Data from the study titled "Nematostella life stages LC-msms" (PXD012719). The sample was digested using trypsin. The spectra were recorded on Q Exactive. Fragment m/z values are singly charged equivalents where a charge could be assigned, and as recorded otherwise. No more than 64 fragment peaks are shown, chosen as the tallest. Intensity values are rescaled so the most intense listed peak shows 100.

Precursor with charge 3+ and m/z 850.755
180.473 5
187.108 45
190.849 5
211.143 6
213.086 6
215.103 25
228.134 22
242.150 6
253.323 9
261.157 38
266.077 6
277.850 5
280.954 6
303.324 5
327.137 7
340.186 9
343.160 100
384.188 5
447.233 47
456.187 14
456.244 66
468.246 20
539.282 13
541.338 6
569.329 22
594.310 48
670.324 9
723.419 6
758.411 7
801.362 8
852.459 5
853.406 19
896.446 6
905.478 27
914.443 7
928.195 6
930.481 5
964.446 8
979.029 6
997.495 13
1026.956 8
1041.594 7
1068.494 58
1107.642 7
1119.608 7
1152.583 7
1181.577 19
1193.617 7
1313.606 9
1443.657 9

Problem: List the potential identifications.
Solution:
- DVQLLPLEQAMMLSQC(+57.02)VFWNK 99%

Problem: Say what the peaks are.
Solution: a2 (187.108); internal LP (211.143); b2 (215.103); internal VQ (228.134); internal QL (242.150); y2 (261.157); internal PLE (340.186); b3 (343.160); y3 (447.233); b4 (456.244); internal PLEQ (468.246); internal PLEQA (539.282); a5 (541.338); b5 (569.329); internal PLEQAM (670.324); y6 (853.406); y8 (1068.494); y9 (1181.577); y11 (1443.657)

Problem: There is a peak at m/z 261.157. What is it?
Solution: At m/z 261.157 the ion is y2, which denotes the last 2 residues (NK), charge 1+.

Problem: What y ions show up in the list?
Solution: y2, y3, y6, y8, y9 and y11.

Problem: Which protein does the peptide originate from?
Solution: Tetratricopeptide repeat protein 27 (NEMVEDRAFT_v1g180393, A7RP58), residues 102 to 122.